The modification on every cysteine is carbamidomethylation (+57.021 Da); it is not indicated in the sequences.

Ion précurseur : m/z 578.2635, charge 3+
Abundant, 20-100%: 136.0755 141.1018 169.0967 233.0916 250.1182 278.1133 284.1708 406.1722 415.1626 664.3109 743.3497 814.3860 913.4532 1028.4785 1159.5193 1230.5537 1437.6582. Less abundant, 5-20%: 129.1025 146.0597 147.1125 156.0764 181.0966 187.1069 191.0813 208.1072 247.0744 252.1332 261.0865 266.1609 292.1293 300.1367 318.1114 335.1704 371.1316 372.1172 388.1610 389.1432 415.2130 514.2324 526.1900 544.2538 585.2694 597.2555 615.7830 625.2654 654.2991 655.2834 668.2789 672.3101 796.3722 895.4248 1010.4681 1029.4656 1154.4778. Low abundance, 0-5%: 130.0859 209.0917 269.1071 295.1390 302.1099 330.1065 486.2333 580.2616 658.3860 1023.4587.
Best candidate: NYQPAMDVAAQEMHK
Confidence in the match: very high, 99%
Elemental formula: C73H113N21O24S2 | Error: -1.3 ppm | Intensity explained: 83% | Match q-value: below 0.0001 | Protein match: Nucleotide exchange factor Fes1 domain-containing protein (SMACR_04417, A0A8S8ZNA8) | Position in protein: 194-208 | Organism: Sordaria macrospora
Ions assigned: y1-H2O 129.10 | y1-NH3 130.09 | Imm-Y 136.08 | internal PA-CO 141.10 | y1 147.11 | internal PA 169.10 | y3 2+ 208.11 | internal MD 247.07 | a2 250.12 | b2-NH3 261.09 | y2-H2O 266.16 | internal MH 269.11 | b2 278.11 | y2 284.17 | internal YQ 292.13 | internal PAM 300.14 | internal AMD 318.11 | b3-H2O 388.16 | b3-NH3 389.14 | b3 406.17 | internal PAMD 415.16 | y3 415.21 | internal PAMDV 514.23 | y4 544.25 | y10 2+ 580.26 | internal PAMDVA 585.27 | y11 2+ 615.78 | y5-H2O 654.30 | y5-NH3 655.28 | y12 2+ 664.31 | y5 672.31 | y6 743.35 | y7-H2O 796.37 | y7 814.39 | y8 913.45 | y9-H2O 1010.47 | y9 1028.48 | y10 1159.52 | y11 1230.55 | y13-H2O 1437.66

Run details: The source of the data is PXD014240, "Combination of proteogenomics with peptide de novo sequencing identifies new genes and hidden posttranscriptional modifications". Sample: Sordaria macrospora. Recorded for this sample: strain: R19027 (wild type); genotype: wild type; genome: PRJNA391581; material: mycelium; time: 7 days; medium: BMM liquid medium; method: trypsin digestion, pH 8. enzyme=trypsin.